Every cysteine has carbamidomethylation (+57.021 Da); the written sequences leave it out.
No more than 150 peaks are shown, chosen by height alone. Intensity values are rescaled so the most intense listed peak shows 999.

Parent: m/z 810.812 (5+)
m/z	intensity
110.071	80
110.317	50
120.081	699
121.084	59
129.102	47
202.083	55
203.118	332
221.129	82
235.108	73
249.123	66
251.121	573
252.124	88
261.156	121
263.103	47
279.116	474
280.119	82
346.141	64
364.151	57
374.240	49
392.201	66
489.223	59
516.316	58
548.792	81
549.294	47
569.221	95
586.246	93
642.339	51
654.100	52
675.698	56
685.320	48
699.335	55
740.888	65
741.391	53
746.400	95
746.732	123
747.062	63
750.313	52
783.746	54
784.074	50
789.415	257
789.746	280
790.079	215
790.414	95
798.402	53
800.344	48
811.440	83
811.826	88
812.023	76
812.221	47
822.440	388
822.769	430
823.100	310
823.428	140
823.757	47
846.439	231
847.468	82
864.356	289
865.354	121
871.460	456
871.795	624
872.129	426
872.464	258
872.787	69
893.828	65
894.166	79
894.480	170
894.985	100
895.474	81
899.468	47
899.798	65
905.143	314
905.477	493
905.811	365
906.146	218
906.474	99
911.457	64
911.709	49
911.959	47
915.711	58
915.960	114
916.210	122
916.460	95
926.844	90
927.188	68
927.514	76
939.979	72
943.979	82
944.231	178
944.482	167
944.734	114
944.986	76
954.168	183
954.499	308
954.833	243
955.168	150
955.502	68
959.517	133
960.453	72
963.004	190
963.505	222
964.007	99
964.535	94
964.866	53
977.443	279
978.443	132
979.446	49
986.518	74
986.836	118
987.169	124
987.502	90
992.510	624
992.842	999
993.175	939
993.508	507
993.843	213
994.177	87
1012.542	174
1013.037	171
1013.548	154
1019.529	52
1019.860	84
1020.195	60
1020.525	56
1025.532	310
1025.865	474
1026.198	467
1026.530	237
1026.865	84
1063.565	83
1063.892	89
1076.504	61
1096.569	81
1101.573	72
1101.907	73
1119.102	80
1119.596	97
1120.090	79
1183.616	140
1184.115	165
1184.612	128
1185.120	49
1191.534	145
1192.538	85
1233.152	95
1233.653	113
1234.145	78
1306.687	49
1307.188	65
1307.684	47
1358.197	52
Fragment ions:
110.07,immonium H
120.08,immonium F
121.08,immonium F 13C
129.10,y1-H2O
221.13,internal FT-CO
235.11,internal DF-CO
249.12,internal FT
251.12,a2
252.12,a2 13C
261.16,y3
263.10,internal DF
279.12,b2
280.12,b2 13C
346.14,internal DFT-H2O
364.15,internal DFT
374.24,y4
392.20,b3
516.32,y6
548.79,y11^2+
549.29,y11^2+ 13C
642.34,y19^3+
740.89,y15^2+
741.39,y15^2+ 13C
746.40,y22^3+
746.73,y22^3+ 13C
747.06,y22^3+ 13C2
789.42,y23^3+
789.75,y23^3+ 13C
790.08,y23^3+ 13C2
790.41,y23^3+ 13C3
822.44,y24^3+
822.77,y24^3+ 13C
823.10,y24^3+ 13C2
823.43,y24^3+ 13C3
846.44,y9
871.46,y25^3+
871.80,y25^3+ 13C
872.13,y25^3+ 13C2
872.46,y25^3+ 13C3
894.48,y18^2+
894.99,y18^2+ 13C
905.14,y26^3+
905.48,y26^3+ 13C
905.81,y26^3+ 13C2
906.15,y26^3+ 13C3
954.17,y27^3+
954.50,y27^3+ 13C
954.83,y27^3+ 13C2
955.17,y27^3+ 13C3
959.52,y10
963.00,y19^2+
963.51,y19^2+ 13C
964.01,y19^2+ 13C2
992.51,y28^3+
992.84,y28^3+ 13C
993.18,y28^3+ 13C2
993.51,y28^3+ 13C3
1012.54,y20^2+
1013.04,y20^2+ 13C
1013.55,y20^2+ 13C2
1025.53,y29^3+
1025.87,y29^3+ 13C
1026.20,y29^3+ 13C2
1026.53,y29^3+ 13C3
1096.57,y11
1119.10,y22^2+
1119.60,y22^2+ 13C
1120.09,y22^2+ 13C2
1183.62,y23^2+
1184.12,y23^2+ 13C
1184.61,y23^2+ 13C2
1185.12,y23^2+ 13C3
1233.15,y24^2+
1233.65,y24^2+ 13C
1234.15,y24^2+ 13C2
1306.69,y25^2+
1307.19,y25^2+ 13C
1307.68,y25^2+ 13C2
Best match: FMIGNGENLVDFTFVENVVHGHILAAEHLSQDAALGGK
Confidence in the match: high
Modified residues: none
Molecular formula: C181H277N49O55S
Theoretical neutral mass: 4049.0105 Da
Observed mass: 4049.024 Da

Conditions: Material from Mus musculus was analysed. Recorded for this sample: material: primary myoblasts; genotype: floxed control (Tnf flox); time: 2 days differentiation; extract: cytoplasmic protein fraction. Digestion protease: trypsin. Tandem mass spectra were obtained on Orbitrap Exploris 480 by means of HCD fragmentation.